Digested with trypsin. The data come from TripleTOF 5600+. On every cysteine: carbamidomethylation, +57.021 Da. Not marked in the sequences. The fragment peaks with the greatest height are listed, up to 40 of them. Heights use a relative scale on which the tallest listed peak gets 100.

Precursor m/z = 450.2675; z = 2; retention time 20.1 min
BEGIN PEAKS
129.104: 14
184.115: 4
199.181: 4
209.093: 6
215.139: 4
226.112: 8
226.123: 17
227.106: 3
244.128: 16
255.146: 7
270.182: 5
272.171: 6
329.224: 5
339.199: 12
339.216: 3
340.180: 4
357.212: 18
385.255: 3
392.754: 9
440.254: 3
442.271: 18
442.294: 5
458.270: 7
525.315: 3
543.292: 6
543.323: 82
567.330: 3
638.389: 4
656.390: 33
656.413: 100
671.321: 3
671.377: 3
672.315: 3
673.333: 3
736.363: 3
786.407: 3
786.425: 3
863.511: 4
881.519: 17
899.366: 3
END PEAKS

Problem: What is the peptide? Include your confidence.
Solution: DKLTGLPR (prob. 99%)

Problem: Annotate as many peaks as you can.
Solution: 215.139 [int. LT], 244.128 [b_2], 255.146 [y_2-NH3], 272.171 [y_2], 339.199 [b_3-H2O], 357.212 [b_3], 385.255 [y_3], 392.754 [y_7++], 442.271 [y_4], 525.315 [y_5-H2O], 543.323 [y_5], 656.413 [y_6]

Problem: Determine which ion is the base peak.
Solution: That's y_6 at m/z 656.413, in other words the last 6 residues (LTGLPR), charge 1+.

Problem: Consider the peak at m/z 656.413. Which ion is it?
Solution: Peak m/z 656.413 -> y_6: the last 6 residues (LTGLPR), charge 1+.